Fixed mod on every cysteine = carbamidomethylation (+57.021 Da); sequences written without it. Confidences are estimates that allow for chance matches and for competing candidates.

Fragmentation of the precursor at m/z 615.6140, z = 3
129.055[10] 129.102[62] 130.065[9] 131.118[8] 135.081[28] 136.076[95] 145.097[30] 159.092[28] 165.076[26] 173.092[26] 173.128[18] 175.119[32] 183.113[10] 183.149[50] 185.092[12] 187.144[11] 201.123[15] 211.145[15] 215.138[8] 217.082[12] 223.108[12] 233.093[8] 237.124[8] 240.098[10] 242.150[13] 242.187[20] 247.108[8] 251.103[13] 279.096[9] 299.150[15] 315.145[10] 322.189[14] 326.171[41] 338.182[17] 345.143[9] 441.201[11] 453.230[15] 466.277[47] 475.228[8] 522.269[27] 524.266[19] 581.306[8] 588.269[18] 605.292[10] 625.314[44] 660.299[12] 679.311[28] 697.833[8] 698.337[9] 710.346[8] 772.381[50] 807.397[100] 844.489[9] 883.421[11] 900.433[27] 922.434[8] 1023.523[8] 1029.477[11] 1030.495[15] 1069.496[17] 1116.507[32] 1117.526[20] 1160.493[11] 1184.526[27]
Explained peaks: 466.277 [y3 +YRK] | 581.306 [y4 +D] | 710.346 [y5 +E] | 807.397 [y6 +P] | 922.434 [y7 +D] | 1069.496 [y8 +F] | 1184.526 [y9 +D] | 697.833 [y11++ +PI] | 173.092 [b2 +AT] | 129.102 [y1-H2O] | 145.097 [a2] | 326.171 [int. DPI] | 441.201 [int. DPID] | 588.269 [int. PIDFD] | 136.076 [imm. Y] | 698.337 [y11++ isotope]
Rank 1: ATYDPIDFDPEDYRK [almost certain]
Chemical formula: C83H117N19O29 | Matched intensity: 39% | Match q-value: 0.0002 | Neutral mass: 1843.820 Da | Residues the ladder does not order: A1-T2, Y3-D4, P5-I6, Y13-K15

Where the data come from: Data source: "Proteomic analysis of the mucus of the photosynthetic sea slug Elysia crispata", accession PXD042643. Organism(s): Elysia crispata. Sample conditions: material: mucus; time: adult. Digestion: trypsin. Note that the data were acquired on Q Exactive with HCD fragmentation.